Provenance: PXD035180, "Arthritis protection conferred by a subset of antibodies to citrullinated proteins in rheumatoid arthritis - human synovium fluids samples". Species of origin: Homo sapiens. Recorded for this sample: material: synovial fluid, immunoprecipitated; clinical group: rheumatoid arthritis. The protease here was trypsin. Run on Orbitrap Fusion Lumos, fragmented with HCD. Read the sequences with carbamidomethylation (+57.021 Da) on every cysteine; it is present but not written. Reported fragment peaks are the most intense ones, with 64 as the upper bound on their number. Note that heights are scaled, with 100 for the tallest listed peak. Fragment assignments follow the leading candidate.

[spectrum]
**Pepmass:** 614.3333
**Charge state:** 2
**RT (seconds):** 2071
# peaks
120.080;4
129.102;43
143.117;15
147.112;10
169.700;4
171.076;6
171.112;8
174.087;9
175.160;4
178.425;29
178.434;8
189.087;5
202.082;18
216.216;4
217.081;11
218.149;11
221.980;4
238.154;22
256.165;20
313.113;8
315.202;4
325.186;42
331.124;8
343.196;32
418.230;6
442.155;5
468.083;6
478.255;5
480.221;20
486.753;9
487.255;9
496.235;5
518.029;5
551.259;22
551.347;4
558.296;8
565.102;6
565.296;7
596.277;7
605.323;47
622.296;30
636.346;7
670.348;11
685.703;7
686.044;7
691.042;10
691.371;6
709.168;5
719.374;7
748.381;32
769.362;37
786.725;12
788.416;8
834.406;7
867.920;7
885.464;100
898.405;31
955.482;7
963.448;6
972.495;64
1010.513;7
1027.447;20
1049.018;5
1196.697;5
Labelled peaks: 147.112 [y1], 218.149 [y2], 418.230 [y4], 788.416 [y7], 885.464 [y8], 972.495 [y9], 486.753 [y9 2+], 256.165 [b2], 343.196 [b3], 1010.513 [b9], 129.102 [y1-H2O], 238.154 [b2-H2O], 325.186 [b3-H2O], 315.202 [a3], 605.323 [parent-H2O 2+], 487.255 [y9 2+ 13C]
Proposed peptides:
1) (+27.99)-VKSPELQAEAK (60%)
2) VK(+27.99)SPELQAEAK (25%)
Same sequence; the site is what is uncertain.
From protein: Apolipoprotein A-II (APOA2, P02652)
Residues: 52-62